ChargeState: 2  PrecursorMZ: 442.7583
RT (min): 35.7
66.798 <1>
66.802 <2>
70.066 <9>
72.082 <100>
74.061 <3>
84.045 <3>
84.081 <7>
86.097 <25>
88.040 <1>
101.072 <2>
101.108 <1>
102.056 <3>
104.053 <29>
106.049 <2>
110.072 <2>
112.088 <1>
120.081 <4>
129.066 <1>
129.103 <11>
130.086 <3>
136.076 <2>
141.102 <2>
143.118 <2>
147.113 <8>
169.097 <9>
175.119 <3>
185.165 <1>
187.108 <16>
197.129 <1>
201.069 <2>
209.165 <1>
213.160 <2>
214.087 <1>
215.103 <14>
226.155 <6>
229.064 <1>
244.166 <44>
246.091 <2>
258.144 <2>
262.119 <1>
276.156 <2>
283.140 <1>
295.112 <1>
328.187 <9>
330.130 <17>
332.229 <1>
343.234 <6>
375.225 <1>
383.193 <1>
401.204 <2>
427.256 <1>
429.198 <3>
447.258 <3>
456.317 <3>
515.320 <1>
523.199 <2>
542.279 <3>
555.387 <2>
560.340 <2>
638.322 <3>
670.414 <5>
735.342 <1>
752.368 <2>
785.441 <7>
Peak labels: 147.113 = y(1) +K, 244.166 = y(2) +P, 343.234 = y(3) +V, 456.317 = y(4) +I, 555.387 = y(5) +V, 670.414 = y(6) +D, 785.441 = y(7) +D, 215.103 = b(2) +VD, 330.130 = b(3) +D, 429.198 = b(4) +V, 542.279 = b(5) +I, 129.103 = y(1)-H2O, 130.086 = y(1)-NH3, 226.155 = y(2)-H2O, 187.108 = a(2), 401.204 = a(4), 185.165 = int(VI-CO), 197.129 = int(VP), 213.160 = int(VI), 328.187 = int(DVI), 427.256 = int(DVIV), 70.066 = immonium P, 72.082 = immonium V, 84.081 = immonium K-NH3, 86.097 = immonium L/I, 88.040 = immonium D, 101.108 = immonium K
Peptide call: VDDVIVPK
Est. probability: 0.99
Modified residues: none; Molecular formula: C40H69N9O13; Theoretical neutral mass: 883.5015 Da; Mass error: +0.6 ppm; Explained intensity: 74%; Bonds covered: 7 of 7; Protein match: CDP-glycerol:poly(Glycerophosphate) glycerophosphotransferase (Pden_5027, A1BC43); Protein positions: 230-237; Organism: Paracoccus denitrificans; Neutral mass: 883.502 Da; Order not fixed by the main ion series: none

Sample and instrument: The sample comes from Paracoccus denitrificans PD1222. Mid-exponential cells in minimal medium with succinate or glycolate; SDS lysis with heat and sonication, TCEP reduction, iodoacetamide alkylation, SP3 cleanup, trypsin digestion, C18 desalting; LC-MS/MS on Q Exactive. Sample details: strain: PD1222; material: cells; time: mid-exponential phase; extract: SDS lysate, tryptic peptides (SP3). The digesting enzyme was trypsin. Instrument: Q Exactive.